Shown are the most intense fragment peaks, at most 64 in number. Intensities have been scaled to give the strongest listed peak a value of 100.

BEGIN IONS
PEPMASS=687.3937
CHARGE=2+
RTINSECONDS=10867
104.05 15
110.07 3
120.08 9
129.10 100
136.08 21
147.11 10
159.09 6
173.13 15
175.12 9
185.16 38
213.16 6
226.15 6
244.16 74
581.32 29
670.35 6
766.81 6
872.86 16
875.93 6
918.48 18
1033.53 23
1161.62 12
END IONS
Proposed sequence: LVKDFVEWLPK (very likely, 90%)
Modified residues: none; Formula: C68H104N14O16; Share of listed intensity explained: 73%; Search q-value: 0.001; Organism: Pseudomonas putida; Precursor neutral mass: 1372.773 Da; Residues whose order the peaks leave open: L1-V2, D4-L9
What each peak is: imm F 120.08; y1-18 129.10; y1 147.11; imm W 159.09; a2 185.16; b2 213.16; y2-18 226.15; y2 244.16; y9^2 581.32; y8 1033.53; y9 1161.62

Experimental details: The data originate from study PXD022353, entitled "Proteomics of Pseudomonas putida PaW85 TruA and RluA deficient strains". Material from Pseudomonas putida KT2440 was analysed. The sample: strain: PaW85 (KT2440 isogenic); material: whole cells; genotype: wild type; medium: M9 glucose + casamino acids; time: mid-log phase. Digestion protease: trypsin. The peptides were measured on LTQ Orbitrap XL.